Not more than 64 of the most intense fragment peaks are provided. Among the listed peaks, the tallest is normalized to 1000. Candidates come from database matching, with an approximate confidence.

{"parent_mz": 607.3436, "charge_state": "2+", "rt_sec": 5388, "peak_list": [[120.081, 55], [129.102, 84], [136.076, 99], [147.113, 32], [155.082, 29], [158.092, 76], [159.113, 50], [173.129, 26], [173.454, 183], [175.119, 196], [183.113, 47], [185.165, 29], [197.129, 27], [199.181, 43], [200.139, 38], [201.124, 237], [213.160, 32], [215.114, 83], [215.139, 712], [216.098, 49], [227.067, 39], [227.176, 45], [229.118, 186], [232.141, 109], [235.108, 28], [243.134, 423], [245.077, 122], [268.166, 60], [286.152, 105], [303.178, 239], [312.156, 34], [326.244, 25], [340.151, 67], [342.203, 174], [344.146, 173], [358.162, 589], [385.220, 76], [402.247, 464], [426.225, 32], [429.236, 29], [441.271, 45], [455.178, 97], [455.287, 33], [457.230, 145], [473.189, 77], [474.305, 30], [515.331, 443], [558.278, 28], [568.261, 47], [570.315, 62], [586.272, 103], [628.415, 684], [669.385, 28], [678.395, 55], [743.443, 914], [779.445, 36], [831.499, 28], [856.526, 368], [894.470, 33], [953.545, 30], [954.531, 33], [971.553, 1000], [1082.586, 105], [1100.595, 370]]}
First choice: IEDIDLIVAGR
ID confidence: 99%
Elemental formula: C53H92N14O18
Monoisotopic mass: 1212.6714 Da
Mass error: +1.0 ppm
Bonds covered: 10 of 10
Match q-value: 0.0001
From protein: Electron transfer flavoprotein domain protein (etfB, D5RDU8)
Protein positions: 108-118
Taxon: Fusobacterium nucleatum
Residues the ladder does not order: none
Interpreted peaks:
ion	m/z
y1-NH3	158.09
y1	175.12
IV-CO internal	185.17
LI-CO internal	199.18
IV internal	213.16
y2-NH3	215.11
a2	215.14
ED-H2O internal	227.07
LI internal	227.18
DI internal	229.12
y2	232.14
b2	243.13
ED internal	245.08
y3-NH3	286.15
y3	303.18
LIV internal	326.24
b3-H2O	340.15
IDL internal	342.20
DID internal	344.15
b3	358.16
y4-NH3	385.22
y4	402.25
DLIV internal	441.27
IDLI internal	455.29
DIDL internal	457.23
EDID internal	473.19
y5	515.33
a5	558.28
b5-H2O	568.26
b5	586.27
y6	628.42
y7	743.44
y8	856.53
y9-H2O	953.55
y9-NH3	954.53
y9	971.55
y10-H2O	1082.59
y10	1100.60
Further peaks fit a co-eluting peptide: VTNIKPGLVDTGFSLVR (3+, m/z 606.02): b2 201.12, y4 474.31, y6 678.40, y7 779.45, y8 894.47

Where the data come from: This one is from Fusobacterium nucleatum subsp. nucleatum ATCC 23726. Proteolysis was carried out with trypsin. Spectra were recorded on Orbitrap Fusion using HCD fragmentation.